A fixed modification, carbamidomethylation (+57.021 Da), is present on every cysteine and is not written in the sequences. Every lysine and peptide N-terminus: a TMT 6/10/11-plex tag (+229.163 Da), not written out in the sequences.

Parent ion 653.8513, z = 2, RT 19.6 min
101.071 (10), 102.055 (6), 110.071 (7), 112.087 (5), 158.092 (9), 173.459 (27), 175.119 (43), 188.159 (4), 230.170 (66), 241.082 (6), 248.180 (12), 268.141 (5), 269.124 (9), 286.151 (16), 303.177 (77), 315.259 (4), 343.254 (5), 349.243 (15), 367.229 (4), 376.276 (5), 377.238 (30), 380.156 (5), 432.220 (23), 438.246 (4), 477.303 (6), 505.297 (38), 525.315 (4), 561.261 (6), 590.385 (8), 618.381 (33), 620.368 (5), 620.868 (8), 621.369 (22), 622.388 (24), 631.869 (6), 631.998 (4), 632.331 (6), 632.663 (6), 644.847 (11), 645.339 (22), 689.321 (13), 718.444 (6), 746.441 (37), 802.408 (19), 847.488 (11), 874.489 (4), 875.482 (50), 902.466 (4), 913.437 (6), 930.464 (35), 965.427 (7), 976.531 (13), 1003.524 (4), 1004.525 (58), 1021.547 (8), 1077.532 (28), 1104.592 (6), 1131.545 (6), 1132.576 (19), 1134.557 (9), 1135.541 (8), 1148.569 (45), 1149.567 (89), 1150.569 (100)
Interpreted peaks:
y1+ +R 175.119
y2+ +Q 303.177
y3+ +E 432.220
y4+ +E 561.261
y5+ +Q 689.321
y6+ +L 802.408
y7+ +Q 930.464
b1+ +F 377.238
b2+ +Q 505.297
b3+ +L 618.381
b4+ +Q 746.441
b5+ +E 875.482
b6+ +E 1004.525
b7+ +Q 1132.576
y1-NH3+ 158.092
y2-NH3+ 286.151
y7-NH3+ 913.437
a1+ 349.243
a2+ 477.303
a3+ 590.385
a4+ 718.444
a5+ 847.488
a6+ 976.531
a7+ 1104.592
prec-H2O++ 644.847
prec-NH3++ 645.339
Q immonium 101.071
E immonium 102.055
R-NH3 immonium 112.087
tag ion 230.170
Best candidate: FQLQEEQR, very strong
Modified residues: only the fixed ones
Calculated mass: 1305.6880 Da
Cleavages seen: 7 of 7
Protein match: Uncharacterized protein C1orf185 (C1orf185, Q5T7R7)
Protein's organism: Homo sapiens

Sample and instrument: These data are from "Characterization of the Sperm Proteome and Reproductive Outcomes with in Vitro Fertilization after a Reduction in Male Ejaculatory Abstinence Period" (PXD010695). Biological source: Homo sapiens. Sample conditions: material: sperm from semen; clinical group: normal. Proteins were cut into peptides with trypsin. Acquisition: HCD on Orbitrap Fusion.